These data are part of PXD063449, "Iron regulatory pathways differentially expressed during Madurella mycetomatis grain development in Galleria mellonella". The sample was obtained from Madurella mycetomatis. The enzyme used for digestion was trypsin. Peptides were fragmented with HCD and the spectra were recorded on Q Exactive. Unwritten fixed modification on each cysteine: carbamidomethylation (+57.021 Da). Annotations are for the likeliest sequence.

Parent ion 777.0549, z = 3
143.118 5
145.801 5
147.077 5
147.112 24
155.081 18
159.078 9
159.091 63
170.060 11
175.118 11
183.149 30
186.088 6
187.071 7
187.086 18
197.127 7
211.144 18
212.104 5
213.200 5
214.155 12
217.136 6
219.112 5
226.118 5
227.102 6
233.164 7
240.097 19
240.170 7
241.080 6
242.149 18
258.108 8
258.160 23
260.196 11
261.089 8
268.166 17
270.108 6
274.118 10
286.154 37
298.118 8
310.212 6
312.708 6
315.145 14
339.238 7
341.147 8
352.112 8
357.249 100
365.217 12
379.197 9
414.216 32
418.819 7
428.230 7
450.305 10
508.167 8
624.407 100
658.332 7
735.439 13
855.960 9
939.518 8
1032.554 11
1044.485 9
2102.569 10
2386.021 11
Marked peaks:
* 147.112 = y1
* 260.196 = y2
* 357.249 = y3
* 624.407 = y6
* 312.708 = y6^2+
* 939.518 = y8
* 286.154 = b2
* 414.216 = b3
* 658.332 = b5
* 1044.485 = b8
* 339.238 = y3-H2O
* 735.439 = y7-H2O
* 258.160 = a2
* 155.081 = int. PG
* 159.078 = int. TG
* 183.149 = int. LP-CO
* 211.144 = int. LP
* 214.155 = int. QL-CO
* 227.102 = int. EP
* 240.097 = int. EQ-H2O
* 242.149 = int. QL
* 258.108 = int. EQ
* 261.089 = int. ME
* 268.166 = int. PGL
* 274.118 = int. SW
* 315.145 = int. WQ
* 365.217 = int. PGLP
* 428.230 = int. WQL
* 159.091 = imm(W)
Match: VWQLMEQETGTSWEPGLPLK
Estimated probability: 90%
Formula: C106H161N25O32S
Calculated mass: 2328.1460 Da
Precursor mass error: -1.4 ppm
Share of listed intensity explained: 74%
Bond coverage: 9 of 19
Protein: Importin subunit beta-4 (MMYC01_200851, A0A175WGT3)
Protein positions: 738-757
Protein's organism: Madurella mycetomatis